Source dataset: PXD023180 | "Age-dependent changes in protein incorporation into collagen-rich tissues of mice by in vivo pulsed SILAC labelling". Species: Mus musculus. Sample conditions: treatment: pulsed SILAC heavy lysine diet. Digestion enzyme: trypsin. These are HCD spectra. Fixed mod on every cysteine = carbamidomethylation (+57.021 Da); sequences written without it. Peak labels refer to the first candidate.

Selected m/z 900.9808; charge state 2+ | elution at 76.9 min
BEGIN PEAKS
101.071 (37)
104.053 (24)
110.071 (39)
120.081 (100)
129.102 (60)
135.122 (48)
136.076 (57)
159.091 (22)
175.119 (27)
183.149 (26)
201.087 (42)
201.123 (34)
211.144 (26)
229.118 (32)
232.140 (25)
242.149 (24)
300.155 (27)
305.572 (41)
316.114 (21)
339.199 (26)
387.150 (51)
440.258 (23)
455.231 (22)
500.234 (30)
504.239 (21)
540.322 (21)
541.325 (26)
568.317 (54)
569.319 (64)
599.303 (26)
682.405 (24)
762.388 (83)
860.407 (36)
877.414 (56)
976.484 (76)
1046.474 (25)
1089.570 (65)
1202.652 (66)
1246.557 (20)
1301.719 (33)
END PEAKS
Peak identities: 175.119 (y(1) +R); 232.140 (y(2) +G); 762.388 (y(7)); 877.414 (y(8) +D); 976.484 (y(9) +V); 1089.570 (y(10) +L); 1202.652 (y(11) +L); 1301.719 (y(12) +V); 201.087 (b(2) +AE); 387.150 (b(4) +AD); 500.234 (b(5) +I); 599.303 (b(6) +V); 300.155 (internal ADI); 316.114 (internal EAD); 159.091 (imm W)
Best candidate: AEADIVLLVDGSWSIGR, firm
Mods: none; Precursor mass error: +2.9 ppm; Matched intensity: 42%; Bond coverage: 10 of 16; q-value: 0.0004; Measured neutral mass: 1799.947 Da; Order not shown by the fragments: A1-E2, A3-D4, G11-I15